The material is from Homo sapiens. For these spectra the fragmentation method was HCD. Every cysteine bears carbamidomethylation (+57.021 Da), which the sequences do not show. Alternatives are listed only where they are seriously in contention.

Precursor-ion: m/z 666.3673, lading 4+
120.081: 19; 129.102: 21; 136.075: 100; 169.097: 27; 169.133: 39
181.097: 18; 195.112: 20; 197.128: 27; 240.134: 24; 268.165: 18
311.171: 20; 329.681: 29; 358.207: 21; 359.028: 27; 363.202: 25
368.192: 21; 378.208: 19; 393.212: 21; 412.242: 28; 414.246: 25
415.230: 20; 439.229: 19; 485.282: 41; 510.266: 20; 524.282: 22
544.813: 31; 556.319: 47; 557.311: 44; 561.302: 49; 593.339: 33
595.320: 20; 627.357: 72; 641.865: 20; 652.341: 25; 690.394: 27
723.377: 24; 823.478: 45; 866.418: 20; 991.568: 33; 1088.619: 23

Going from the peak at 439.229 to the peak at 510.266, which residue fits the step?
Between the peaks lies a gap of 71.037, matching alanine (A), for which the residue mass is 71.037.

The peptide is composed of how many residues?
It has 31 residues.

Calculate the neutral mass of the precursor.
Using (m/z − 1.00728) × 4, the mass is 2661.440 Da.

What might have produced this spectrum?
GAPAAAAAAAPPPTPAPPPPPAPVAAAAPAR
Certainty: 99%
Alternative assignments: nothing close

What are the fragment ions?
y4 414.246; y5 485.282; y6 556.319; y7 627.357; y9 823.478; y9²⁺ 412.242; y11 991.568; y12 1088.619; y12²⁺ 544.813; y13²⁺ 593.339; y14²⁺ 641.865; y15²⁺ 690.394; b5 368.192; b6 439.229; b7 510.266; b9 652.341; b10 723.377; internal-AP 169.097; internal-PV-CO 169.133; internal-PP 195.112; internal-PV 197.128; internal-APA 240.134; internal-APV 268.165; internal-APAA 311.171; internal-APPP 363.202; internal-PPPT 393.212; internal-PAPPPP 557.311; internal-PPPTPA 561.302

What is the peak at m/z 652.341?
The annotation at m/z 652.341 is b9, which stands for the first 9 residues (GAPAAAAAA), charge 1+.